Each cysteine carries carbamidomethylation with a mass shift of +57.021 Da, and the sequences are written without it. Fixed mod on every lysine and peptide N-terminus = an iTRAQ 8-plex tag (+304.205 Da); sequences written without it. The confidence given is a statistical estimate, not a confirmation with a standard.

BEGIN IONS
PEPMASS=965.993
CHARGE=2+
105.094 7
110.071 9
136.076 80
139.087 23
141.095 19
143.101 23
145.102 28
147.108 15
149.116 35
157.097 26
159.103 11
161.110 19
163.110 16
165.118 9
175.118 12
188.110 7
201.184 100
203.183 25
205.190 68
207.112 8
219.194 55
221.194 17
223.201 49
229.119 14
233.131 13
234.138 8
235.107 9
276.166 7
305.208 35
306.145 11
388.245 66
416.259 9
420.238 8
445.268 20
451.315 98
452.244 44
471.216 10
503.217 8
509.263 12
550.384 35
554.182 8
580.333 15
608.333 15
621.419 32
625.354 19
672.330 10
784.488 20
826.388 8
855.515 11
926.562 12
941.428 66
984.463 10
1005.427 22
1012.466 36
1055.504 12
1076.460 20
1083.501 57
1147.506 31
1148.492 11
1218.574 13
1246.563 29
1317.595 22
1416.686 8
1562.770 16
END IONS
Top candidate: M[+15.9949]GYW[+31.9898]DAAYAVK
P(correct): 90%
PTMs: oxidation on M1 and dioxidation on W4
Matched intensity: 44%
Backbone bonds with an ion: 9 of 10
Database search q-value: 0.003
Protein match: Ribulose bisphosphate carboxylase large chain (rbcL, Q9TK52)
Position in protein: 26-36
Species: Phaeodactylum tricornutum
Precursor neutral mass: 1929.971 Da
Fragment assignments:
- y1, 451.32
- y2, 550.38
- y3, 621.42
- y4, 784.49
- y5, 855.52
- y6, 926.56
- b1, 452.24
- b2, 509.26
- b3, 672.33
- b5, 1005.43
- b6, 1076.46
- b7, 1147.51
- b2-CH4SO, 445.27
- b3-CH4SO, 608.33
- b5-CH4SO, 941.43
- b6-CH4SO, 1012.47
- b7-CH4SO, 1083.50
- b8-CH4SO, 1246.56
- b9-CH4SO, 1317.60
- AAY internal, 306.15
- GYW[+31.9898]D internal, 554.18
- imm Y, 136.08

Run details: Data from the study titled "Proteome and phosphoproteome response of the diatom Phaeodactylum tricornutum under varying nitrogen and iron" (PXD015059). The biological material was derived from Phaeodactylum tricornutum. Recorded for this sample: material: cells. Protease for the digest: trypsin. The instrument in this experiment was LTQ Orbitrap Velos.